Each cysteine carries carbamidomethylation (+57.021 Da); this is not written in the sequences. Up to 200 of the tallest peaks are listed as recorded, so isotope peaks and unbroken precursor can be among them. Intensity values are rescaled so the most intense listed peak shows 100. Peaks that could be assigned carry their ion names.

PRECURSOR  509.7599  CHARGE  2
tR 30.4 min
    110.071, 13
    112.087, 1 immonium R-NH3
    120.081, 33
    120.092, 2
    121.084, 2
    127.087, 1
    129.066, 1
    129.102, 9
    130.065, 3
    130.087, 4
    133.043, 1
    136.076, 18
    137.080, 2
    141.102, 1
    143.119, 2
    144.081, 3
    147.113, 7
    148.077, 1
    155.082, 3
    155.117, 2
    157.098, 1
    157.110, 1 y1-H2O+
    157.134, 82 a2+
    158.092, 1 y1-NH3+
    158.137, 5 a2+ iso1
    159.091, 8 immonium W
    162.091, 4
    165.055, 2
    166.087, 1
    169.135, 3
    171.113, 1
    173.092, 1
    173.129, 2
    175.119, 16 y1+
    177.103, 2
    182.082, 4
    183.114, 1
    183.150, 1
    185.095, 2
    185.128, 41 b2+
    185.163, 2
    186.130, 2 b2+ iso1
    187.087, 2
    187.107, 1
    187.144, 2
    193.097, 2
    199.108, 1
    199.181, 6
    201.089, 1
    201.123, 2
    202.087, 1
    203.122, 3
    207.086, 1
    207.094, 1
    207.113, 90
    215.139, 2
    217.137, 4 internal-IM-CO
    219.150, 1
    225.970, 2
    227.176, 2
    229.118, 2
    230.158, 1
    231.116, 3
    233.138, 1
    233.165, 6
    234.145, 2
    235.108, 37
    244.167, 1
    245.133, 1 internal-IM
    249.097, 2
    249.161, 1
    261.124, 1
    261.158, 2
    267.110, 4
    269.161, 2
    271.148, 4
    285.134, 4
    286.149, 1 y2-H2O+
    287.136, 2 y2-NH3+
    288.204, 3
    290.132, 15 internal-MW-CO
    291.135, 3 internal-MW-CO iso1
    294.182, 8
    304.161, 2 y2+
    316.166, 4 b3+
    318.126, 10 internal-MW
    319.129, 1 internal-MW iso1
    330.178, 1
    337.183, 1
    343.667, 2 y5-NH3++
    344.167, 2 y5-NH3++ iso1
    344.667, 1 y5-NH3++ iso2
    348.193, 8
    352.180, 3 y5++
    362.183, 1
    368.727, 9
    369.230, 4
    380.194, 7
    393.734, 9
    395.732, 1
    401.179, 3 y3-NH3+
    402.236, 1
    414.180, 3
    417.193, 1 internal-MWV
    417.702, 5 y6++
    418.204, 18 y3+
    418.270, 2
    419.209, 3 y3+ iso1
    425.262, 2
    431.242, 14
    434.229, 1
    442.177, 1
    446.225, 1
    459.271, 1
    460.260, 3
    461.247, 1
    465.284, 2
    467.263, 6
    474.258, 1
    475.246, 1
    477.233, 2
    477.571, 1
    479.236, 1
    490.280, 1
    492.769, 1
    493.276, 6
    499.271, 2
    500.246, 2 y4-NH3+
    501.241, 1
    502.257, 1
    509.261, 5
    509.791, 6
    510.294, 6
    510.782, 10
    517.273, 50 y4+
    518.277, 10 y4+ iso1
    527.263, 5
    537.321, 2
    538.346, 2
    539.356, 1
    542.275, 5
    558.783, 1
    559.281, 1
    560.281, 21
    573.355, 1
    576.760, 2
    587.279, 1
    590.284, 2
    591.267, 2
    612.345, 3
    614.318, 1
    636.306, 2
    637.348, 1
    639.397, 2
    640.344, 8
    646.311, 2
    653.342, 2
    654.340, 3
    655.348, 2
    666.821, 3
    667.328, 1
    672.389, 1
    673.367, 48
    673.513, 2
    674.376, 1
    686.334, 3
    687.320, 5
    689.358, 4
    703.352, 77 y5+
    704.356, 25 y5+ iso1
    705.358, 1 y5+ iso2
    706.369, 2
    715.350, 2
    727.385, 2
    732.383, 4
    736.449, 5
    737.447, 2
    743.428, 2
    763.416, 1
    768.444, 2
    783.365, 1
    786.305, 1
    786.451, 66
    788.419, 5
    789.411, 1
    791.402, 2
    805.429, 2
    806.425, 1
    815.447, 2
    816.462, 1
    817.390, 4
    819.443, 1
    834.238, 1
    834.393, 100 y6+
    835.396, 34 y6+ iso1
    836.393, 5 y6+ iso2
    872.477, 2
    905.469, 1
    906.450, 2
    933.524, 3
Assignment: AIMWVNER
How sure: 0.99
Mods: none | Molecular formula: C45H71N13O12S | Precursor mass error: -1.3 ppm | Share of listed intensity explained: 43% | Bond coverage: 6 of 7 | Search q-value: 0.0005 | Observed mass: 1017.505 Da | Order taken from the database: A1-I2

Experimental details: Sampled organism(s): Scophthalmus maximus. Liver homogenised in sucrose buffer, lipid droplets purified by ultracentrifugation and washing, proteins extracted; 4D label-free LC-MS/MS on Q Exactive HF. The sample: material: liver lipid droplets; time: 48 hours post-injection; treatment: PBS injection (control). The protease here was trypsin. Acquisition: HCD on Q Exactive HF.